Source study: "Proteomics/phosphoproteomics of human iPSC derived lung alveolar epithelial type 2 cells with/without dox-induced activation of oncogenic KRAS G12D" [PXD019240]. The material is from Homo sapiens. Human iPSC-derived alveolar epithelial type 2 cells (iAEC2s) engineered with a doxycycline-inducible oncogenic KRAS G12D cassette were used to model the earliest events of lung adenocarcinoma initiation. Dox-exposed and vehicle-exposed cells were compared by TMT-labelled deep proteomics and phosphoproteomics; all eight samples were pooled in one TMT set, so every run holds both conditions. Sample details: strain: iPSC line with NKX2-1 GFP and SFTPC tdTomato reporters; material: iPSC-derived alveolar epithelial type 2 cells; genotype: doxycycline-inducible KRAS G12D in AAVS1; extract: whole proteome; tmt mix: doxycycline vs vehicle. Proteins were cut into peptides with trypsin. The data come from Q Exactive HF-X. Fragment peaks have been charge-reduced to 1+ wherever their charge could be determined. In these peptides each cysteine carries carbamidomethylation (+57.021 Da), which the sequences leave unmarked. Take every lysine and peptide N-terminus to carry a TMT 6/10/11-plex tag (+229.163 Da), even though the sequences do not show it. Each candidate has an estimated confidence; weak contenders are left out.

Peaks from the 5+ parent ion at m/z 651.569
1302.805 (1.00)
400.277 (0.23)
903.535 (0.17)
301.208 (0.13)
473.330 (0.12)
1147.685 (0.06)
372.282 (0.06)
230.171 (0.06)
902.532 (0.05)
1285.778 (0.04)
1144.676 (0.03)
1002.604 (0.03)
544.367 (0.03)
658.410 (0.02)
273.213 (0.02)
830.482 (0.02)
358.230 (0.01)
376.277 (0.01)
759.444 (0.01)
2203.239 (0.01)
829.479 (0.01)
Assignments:
intact tag 230.171
b1 358.230
y1 376.277
What it could be: {"QPPIQSTAGAVPVRNEKGEISMEK": "60%"}
Neutral mass: 3252.809 Da